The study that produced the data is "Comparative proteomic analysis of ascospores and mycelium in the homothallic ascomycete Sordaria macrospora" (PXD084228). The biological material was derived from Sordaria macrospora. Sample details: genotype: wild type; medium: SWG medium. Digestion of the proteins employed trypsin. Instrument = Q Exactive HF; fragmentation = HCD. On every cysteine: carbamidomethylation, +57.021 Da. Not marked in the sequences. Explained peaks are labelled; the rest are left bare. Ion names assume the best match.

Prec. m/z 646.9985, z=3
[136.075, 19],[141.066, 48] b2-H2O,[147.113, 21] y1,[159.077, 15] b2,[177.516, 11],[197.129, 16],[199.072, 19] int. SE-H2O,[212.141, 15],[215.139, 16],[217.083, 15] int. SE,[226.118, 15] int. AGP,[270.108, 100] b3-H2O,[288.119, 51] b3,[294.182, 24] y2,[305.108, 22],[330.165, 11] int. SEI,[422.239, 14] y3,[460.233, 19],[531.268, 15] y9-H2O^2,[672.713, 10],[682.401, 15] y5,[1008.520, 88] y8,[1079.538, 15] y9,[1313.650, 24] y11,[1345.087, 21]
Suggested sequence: ASEIAGPPHAPNDFLQFK
Confidence: 0.99
Mods: none; Mass error: +5.2 ppm; Share of listed intensity explained: 77%; Bonds covered: 9 of 17; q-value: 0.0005; From protein: MPN domain-containing protein (SMACR_02111, A0A8S8ZKF6); Protein's organism: Sordaria macrospora; Neutral mass: 1937.974 Da